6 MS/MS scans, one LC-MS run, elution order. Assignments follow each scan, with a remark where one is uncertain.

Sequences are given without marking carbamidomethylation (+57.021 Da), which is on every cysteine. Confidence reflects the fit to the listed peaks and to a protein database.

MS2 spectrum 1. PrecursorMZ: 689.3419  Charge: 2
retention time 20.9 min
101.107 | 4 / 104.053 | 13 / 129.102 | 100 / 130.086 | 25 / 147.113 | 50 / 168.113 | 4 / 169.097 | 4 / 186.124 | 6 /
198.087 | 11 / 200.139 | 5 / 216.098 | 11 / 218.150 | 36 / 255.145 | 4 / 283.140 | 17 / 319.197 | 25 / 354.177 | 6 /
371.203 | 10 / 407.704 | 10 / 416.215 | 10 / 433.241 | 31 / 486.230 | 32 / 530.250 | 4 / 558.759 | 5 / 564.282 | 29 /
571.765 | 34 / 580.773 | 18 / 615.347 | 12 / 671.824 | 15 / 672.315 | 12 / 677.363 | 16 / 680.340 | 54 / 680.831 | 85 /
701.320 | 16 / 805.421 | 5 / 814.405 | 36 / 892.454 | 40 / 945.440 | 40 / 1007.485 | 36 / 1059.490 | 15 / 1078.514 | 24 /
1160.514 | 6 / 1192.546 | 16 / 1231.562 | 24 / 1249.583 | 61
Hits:
* KGNADSQLMNTAK, 99%
Elemental formula: C55H96N18O21S | Share of listed intensity explained: 95% | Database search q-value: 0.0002 | Protein match: ADP/ATP translocase (BN1205_001930, B9PRA8) | Protein positions: 14-26 | Order not shown by the fragments: none
Ions assigned: 101.107 a1, 104.053 immonium M, 129.102 y1-H2O, 130.086 y1-NH3, 147.113 y1, 168.113 b2-H2O, 169.097 b2-NH3, 186.124 b2, 198.087 int SQ-H2O, 200.139 y2-H2O, 216.098 int SQ, 218.150 y2, 283.140 b3-NH3, 319.197 y3, 354.177 b4-NH3, 371.203 b4, 407.704 b8(2+), 416.215 y4-NH3, 433.241 y4, 486.230 b5, 530.250 b10(2+), 564.282 y5, 571.765 b11-H2O(2+), 580.773 b11(2+), 677.363 y6, 680.340 precursor-H2O(2+), 680.831 precursor-NH3(2+), 701.320 b7, 805.421 y7, 814.405 b8, 892.454 y8, 945.440 b9, 1007.485 y9, 1059.490 b10, 1078.514 y10, 1192.546 y11, 1231.562 b12, 1249.583 y12

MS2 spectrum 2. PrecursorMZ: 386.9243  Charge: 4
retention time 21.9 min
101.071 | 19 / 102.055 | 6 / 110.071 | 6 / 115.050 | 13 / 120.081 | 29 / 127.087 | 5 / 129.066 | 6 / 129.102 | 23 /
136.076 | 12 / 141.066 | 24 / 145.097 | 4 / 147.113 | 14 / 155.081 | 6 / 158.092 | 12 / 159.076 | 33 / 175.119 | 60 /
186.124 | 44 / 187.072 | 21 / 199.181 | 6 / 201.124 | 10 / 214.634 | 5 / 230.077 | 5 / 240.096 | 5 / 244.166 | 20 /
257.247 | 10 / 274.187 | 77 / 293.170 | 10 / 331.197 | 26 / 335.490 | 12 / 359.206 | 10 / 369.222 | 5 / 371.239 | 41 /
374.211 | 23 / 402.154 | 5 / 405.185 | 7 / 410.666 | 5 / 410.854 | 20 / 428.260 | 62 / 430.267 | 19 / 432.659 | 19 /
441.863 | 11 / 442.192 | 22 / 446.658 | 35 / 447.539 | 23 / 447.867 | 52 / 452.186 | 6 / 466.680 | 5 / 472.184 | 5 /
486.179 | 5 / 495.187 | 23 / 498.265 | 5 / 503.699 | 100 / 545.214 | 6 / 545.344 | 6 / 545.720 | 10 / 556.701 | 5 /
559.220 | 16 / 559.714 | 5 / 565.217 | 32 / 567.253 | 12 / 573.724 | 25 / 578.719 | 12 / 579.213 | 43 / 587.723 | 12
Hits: unassigned

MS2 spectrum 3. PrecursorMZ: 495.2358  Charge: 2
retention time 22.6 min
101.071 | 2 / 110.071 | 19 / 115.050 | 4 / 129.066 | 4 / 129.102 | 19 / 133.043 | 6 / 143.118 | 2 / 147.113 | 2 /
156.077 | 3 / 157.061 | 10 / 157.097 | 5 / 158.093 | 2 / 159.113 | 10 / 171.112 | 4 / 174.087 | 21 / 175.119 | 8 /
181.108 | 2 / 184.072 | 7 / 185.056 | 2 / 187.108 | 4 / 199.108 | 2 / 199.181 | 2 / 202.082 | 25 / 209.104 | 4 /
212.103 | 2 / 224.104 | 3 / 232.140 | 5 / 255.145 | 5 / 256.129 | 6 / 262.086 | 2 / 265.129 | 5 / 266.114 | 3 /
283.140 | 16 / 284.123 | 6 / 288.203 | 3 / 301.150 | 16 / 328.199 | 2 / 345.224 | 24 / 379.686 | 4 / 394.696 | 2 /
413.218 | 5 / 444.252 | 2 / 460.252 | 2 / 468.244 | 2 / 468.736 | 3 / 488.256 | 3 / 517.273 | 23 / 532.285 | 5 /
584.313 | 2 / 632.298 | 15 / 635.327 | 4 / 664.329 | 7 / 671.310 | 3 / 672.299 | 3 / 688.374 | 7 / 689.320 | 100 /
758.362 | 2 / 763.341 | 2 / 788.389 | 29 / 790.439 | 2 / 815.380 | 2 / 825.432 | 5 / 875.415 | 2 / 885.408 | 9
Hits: unidentified

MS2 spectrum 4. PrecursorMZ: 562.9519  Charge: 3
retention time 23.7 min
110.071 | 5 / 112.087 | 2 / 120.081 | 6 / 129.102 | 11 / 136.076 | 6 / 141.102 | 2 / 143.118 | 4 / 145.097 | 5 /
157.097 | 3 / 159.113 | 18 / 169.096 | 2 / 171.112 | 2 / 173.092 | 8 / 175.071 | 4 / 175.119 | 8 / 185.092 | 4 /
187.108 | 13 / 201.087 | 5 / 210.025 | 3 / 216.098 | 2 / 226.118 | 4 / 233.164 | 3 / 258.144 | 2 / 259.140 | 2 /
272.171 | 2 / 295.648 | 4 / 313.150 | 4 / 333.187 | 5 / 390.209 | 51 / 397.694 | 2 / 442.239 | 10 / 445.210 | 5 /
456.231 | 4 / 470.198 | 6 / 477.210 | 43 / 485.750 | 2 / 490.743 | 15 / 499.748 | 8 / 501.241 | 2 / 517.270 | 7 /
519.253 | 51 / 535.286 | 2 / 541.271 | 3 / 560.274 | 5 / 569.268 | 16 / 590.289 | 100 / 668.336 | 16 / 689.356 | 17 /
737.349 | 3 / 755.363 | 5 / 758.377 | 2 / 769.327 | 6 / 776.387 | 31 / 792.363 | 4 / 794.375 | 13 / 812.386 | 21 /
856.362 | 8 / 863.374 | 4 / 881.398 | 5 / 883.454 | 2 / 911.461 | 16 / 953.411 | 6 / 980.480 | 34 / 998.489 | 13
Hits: unidentified

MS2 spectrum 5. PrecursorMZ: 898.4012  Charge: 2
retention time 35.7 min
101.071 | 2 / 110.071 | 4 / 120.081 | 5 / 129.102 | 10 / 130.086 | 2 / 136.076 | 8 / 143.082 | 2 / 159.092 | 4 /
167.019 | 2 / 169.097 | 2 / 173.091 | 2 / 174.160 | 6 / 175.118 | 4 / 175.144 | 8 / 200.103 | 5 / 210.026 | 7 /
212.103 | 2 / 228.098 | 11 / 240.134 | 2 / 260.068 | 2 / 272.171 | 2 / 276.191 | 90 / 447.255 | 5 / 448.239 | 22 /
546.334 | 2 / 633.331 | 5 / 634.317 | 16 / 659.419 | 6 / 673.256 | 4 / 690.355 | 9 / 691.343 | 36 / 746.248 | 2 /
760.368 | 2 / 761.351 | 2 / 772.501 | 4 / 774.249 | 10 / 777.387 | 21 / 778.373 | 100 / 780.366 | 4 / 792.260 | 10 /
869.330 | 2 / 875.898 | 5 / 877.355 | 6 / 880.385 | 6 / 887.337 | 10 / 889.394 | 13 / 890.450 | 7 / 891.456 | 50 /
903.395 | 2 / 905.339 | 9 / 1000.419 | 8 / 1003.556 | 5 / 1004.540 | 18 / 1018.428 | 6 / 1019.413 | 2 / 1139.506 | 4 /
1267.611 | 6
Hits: no peptide assigned

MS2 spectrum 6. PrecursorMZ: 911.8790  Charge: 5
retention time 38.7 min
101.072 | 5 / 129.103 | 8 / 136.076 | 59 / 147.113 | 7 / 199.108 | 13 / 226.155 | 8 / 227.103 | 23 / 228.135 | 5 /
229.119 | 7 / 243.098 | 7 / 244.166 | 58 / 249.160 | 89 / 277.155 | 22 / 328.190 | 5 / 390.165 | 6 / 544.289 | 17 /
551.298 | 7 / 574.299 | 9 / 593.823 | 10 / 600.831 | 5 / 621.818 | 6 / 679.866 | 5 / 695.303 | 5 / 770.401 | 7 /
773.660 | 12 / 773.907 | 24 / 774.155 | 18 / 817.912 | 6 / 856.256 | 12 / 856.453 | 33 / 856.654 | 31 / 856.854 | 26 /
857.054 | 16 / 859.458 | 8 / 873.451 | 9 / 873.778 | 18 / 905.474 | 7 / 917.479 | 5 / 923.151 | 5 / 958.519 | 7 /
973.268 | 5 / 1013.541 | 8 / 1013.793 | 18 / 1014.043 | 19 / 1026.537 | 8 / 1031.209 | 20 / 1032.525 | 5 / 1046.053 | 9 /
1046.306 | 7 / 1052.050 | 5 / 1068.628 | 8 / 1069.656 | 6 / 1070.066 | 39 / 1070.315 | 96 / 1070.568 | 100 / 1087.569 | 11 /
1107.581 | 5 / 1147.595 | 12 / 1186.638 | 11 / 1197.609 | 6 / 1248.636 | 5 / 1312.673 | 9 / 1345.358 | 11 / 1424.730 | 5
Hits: unknown

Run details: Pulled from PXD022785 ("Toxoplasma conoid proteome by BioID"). Organism of origin: Toxoplasma gondii RH. The study sought to identify conoid-associated proteins in Toxoplasma gondii tachyzoites by proximity biotinylation (BioID). Three apical bait proteins (SAS6L, RNG2, MORN3) were fused to the biotin ligase BirA*, and streptavidin-enriched proteins were compared with those from the untagged parental line by label-free spectral counting. About 2 billion tachyzoites given 150 µM biotin for 24 h, lysed in RIPA, streptavidin magnetic bead enrichment, on-bead trypsin digestion, C18 desalting; nano-UPLC C18 30-min gradient, Q Exactive DDA top-20 HCD, positive mode. Recorded for this sample: strain: RH Δku80 TATi; material: tachyzoites; treatment: biotin; dose: 150 µM; time: 24 h; medium: ED1 medium in human foreskin fibroblasts; extract: streptavidin pulldown. Enzyme: trypsin. Note that the instrument was Q Exactive.